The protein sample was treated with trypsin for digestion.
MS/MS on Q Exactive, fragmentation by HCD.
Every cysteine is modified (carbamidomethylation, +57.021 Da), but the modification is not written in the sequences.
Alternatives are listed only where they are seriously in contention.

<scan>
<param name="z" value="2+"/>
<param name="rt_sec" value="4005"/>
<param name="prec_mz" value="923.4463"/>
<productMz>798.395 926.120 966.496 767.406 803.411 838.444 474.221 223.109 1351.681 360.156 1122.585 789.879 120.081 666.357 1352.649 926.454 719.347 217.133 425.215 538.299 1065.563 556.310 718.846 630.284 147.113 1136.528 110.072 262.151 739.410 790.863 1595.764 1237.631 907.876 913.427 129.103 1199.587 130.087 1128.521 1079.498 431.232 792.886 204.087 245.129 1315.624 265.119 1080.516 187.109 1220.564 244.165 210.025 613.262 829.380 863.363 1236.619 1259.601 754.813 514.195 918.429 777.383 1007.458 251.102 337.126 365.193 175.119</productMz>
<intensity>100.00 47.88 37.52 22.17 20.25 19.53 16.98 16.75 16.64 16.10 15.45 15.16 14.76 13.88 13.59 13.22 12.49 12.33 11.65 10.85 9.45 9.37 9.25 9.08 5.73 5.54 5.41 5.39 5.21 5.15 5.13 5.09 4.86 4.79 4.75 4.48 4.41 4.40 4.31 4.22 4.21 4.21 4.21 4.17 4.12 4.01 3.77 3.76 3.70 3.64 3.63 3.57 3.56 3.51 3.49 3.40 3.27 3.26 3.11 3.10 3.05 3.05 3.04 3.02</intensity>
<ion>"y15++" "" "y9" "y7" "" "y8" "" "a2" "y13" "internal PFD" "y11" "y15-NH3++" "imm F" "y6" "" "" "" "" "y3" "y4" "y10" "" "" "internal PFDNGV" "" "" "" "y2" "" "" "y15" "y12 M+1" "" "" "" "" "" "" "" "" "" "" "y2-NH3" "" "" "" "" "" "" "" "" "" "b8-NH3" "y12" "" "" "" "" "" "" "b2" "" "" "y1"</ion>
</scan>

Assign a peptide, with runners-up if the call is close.
SYPFDNGVQATGALYSR
Chance of being right: 0.99
Also possible: none found

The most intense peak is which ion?
What appears at m/z 798.395 is y15++, namely the last 15 residues (PFDNGVQATGALYSR), charge 2+.